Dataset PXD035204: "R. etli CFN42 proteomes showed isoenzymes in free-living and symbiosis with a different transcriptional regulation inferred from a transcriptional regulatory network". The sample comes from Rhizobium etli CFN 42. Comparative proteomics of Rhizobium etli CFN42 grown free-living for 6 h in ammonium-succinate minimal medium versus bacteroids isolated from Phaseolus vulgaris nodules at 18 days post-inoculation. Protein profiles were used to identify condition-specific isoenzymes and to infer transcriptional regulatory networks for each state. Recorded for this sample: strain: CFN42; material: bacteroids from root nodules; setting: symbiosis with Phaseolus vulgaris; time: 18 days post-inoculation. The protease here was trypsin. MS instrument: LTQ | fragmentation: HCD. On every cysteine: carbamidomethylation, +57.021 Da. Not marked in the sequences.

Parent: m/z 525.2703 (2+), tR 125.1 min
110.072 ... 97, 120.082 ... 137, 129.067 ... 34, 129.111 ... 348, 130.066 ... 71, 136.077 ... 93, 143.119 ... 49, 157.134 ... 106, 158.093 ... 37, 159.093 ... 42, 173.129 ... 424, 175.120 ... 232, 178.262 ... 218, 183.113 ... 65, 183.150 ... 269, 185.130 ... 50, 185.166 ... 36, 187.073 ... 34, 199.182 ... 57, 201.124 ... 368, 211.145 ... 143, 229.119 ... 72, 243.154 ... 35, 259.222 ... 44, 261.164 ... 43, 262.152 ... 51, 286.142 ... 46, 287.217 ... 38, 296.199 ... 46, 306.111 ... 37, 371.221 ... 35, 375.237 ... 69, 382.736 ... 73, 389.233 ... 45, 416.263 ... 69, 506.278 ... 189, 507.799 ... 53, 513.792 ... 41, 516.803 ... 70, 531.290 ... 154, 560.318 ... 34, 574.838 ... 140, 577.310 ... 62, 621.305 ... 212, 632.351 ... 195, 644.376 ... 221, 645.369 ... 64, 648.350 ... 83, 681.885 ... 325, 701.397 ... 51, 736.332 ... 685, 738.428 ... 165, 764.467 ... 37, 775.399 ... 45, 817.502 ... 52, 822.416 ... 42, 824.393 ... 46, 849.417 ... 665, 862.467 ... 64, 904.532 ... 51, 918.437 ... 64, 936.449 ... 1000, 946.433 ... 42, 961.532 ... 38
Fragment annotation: y1-NH3 (158.093), a2 (173.129), y1 (175.120), b2-H2O (183.113), b2 (201.124), int ID (229.119), y2 (262.152), b3-H2O (296.199), y3 (375.237), y4 (506.278), y5 (621.305), y6 (736.332), y7 (849.417), y8-H2O (918.437), y8 (936.449)
Proposed sequence: ISIDDMLSR
Assignment confidence: firm
Theoretical neutral mass: 1048.5223 Da | Share of listed intensity explained: 49% | Protein: phosphoenolpyruvate--protein phosphotransferase (ptsP, Q2K3T0) | Location: 230-238